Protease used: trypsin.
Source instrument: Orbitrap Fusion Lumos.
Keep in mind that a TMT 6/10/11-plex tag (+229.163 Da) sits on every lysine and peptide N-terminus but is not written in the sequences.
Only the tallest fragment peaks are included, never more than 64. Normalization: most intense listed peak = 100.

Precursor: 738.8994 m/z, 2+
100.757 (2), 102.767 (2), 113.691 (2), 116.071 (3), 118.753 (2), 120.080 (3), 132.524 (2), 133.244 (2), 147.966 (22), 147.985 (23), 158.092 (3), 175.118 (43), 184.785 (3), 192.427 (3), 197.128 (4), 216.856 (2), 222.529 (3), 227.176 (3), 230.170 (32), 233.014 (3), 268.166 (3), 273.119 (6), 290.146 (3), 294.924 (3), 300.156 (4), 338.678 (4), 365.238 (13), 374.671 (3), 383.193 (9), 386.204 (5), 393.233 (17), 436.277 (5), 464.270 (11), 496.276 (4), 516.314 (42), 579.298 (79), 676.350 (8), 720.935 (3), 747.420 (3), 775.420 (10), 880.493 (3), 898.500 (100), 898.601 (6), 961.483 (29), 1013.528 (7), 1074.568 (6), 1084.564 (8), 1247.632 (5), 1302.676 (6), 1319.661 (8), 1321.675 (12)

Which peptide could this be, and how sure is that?
YADPVADLLDR
Match confidence: confident

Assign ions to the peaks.
y1-17 158.092
y1 175.118
internal-PV 197.128
internal-LL 227.176
intact tag 230.170
internal-PVA 268.166
y2-17 273.119
y2 290.146
internal-ADL 300.156
a1 365.238
internal-ADPV 383.193
y3-17 386.204
b1 393.233
a2 436.277
b2 464.270
internal-PVADL 496.276
y4 516.314
b3 579.298
b4 676.350
a5 747.420
b5 775.420
y8-18 880.493
y8 898.500
b7 961.483
y9 1013.528
b8 1074.568
y10 1084.564
b10 1302.676

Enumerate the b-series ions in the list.
b1, b2, b3, b4, b5, b7, b8 and b10.

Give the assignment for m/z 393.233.
It is b1 at m/z 393.233: the first residue (Y), charge 1+.

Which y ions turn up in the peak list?
y1, y2, y4, y8, y9 and y10.

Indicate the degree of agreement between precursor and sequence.
m/z calculated: 738.8984. Resulting error: +1.3 ppm.